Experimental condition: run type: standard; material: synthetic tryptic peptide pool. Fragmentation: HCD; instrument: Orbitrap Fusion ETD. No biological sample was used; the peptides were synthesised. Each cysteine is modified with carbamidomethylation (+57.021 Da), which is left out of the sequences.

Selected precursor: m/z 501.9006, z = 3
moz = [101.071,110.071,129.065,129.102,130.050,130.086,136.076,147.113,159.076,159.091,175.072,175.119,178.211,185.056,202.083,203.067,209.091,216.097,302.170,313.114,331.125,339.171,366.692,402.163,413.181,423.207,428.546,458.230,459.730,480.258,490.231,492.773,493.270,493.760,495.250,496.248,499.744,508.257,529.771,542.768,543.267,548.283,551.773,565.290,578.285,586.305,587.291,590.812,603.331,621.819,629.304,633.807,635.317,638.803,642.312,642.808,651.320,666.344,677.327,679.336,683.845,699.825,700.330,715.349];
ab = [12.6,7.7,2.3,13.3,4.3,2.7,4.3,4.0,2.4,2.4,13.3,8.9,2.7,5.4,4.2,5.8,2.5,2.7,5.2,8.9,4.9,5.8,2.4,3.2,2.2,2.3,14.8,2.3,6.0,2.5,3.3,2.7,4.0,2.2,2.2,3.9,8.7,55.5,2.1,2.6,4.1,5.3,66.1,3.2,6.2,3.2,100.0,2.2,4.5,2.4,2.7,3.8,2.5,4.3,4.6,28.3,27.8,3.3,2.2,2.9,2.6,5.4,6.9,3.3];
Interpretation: DSQASPWEGGASRR (good)
Chemical formula: C61H94N22O23
Calculated monoisotopic mass: 1502.6862 Da
Share of listed intensity explained: 73%
Cleavages seen: 8 of 13
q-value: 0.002
Precursor neutral mass: 1502.680 Da
Order not fixed by the main ion series: D1-S2, G9-R13
Peak labels: imm(Q) (101.071), int GA (129.065), int AS (159.076), imm(W) (159.091), a2 (175.072), y1 (175.119), b2-H2O (185.056), b2 (203.067), int SQ (216.097), y6++ (302.170), b3-H2O (313.114), b3 (331.125), y7++ (366.692), b4 (402.163), int PWE (413.181), y8++ (459.730), y9-NH3++ (499.744), y9++ (508.257), y10-H2O++ (542.768), y10++ (551.773), y11-H2O++ (578.285), y6-NH3 (586.305), y11++ (587.291), y6 (603.331), y12-H2O++ (642.312), y12-NH3++ (642.808), y12++ (651.320), y7-NH3 (715.349)